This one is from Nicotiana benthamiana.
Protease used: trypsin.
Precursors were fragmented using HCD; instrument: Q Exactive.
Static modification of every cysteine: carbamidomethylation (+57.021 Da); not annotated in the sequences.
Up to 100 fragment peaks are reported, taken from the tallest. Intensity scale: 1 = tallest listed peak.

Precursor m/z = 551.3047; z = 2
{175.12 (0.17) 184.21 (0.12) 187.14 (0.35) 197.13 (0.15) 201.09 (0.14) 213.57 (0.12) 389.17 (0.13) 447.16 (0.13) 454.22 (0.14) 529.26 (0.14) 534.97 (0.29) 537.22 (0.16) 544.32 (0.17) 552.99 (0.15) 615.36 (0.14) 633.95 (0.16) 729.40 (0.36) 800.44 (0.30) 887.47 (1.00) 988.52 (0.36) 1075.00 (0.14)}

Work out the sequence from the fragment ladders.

The precursor appears at m/z 551.3047 with charge 2+; its neutral mass is 1100.595 Da.

y series, C-terminal end first, starting from the mass of water plus a proton (19.018):
y1 175.12: +156.10 = R
y 544.32: +369.20 = a gap of unknown composition
y 615.36: +71.04 = A
y 729.40: +114.04 = N
y 800.44: +71.04 = A
y 887.47: +87.03 = S
y 988.52: +101.05 = T
Mass difference, last y ion to MH+: 113.08 = L/I

Partial sequence: LTSANA[369.20 Da]R. L = Leu or Ile.

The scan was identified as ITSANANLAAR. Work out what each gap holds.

- NLAA: calculated 369.201, observed 369.20
Calculated mass 1100.594 Da; observed 1100.595 Da.

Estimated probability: 0.99
Fragment matches: y1 (175.12); y5 (544.32); y6 (615.36); y7 (729.40); y8 (800.44); y9 (887.47); y10 (988.52); b2-H2O (197.13); a2 (187.14)